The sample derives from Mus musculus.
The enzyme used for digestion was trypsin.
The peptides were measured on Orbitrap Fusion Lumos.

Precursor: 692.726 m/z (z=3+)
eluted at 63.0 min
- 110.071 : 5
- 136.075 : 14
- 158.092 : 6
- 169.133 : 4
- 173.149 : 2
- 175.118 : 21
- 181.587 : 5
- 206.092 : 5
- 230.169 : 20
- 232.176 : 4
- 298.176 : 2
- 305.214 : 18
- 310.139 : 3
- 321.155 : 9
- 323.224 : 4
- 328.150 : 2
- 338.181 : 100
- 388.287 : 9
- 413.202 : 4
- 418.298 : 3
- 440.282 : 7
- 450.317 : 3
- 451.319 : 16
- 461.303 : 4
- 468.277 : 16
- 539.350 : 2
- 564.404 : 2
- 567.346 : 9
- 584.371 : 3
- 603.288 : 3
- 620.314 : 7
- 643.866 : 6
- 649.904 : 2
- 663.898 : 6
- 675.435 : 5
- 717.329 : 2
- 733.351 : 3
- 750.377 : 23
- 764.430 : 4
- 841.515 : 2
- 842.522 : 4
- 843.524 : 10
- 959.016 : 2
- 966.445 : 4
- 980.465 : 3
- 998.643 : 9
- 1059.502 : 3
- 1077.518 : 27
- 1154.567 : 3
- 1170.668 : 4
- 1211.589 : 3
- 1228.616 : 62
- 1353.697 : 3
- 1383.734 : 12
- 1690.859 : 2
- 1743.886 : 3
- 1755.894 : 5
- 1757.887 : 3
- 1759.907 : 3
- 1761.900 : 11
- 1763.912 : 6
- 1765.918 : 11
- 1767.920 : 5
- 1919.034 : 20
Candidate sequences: {"[+304.2071]-YVK[+304.2071]PTEPVTDYR": "firm"}
Calculated monoisotopic mass: 2075.1548 Da | Matched intensity: 48% | Bond coverage: 7 of 11 | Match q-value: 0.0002 | Protein match: RNA exonuclease 4 (Rexo4, Q6PAQ4) | Taxon: Mus musculus | Observed mass: 2075.156 Da | Residues the ladder does not order: T5-E6, P7-D10
Matched peaks: 136.075 (immonium Y), 158.092 (y1-NH3), 175.118 (y1), 298.176 (internal-PVT), 305.214 (tag ion), 310.139 (internal-PTE-H2O), 321.155 (y2-NH3), 328.150 (internal-PTE), 338.181 (y2), 413.202 (internal-PVTD), 440.282 (a1), 468.277 (b1), 539.350 (a2), 567.346 (b2), 663.898 (b6(2+)), 733.351 (y6-NH3), 750.377 (y6), 980.465 (y8), 1059.502 (y9-H2O), 1077.518 (y9)